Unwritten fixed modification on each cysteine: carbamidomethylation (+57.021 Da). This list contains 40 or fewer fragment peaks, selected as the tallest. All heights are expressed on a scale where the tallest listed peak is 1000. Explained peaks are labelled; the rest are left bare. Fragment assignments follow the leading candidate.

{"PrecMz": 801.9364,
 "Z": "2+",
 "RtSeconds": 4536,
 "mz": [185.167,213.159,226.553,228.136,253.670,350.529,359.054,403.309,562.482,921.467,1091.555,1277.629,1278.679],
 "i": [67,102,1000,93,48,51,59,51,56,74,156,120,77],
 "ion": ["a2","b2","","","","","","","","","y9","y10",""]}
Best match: VIIWGIDEWSTRK
Confidence: fairly high
Other contenders: nothing close
Mass error: +1.0 ppm
Backbone bonds with an ion: 3 of 12
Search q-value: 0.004
Protein: ABC-type dipeptide transport system, periplasmic component (Ferpe_0761, H9UBI5)
Protein positions: 287-299
Observed mass: 1601.858 Da

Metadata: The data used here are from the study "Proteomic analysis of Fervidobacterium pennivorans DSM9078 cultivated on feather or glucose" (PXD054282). The origin of the sample is Fervidobacterium pennivorans DSM 9078. Recorded for this sample: strain: DSM 9078; genome: CP003260. Digestion was done with trypsin. MS instrument: Orbitrap Exploris 480.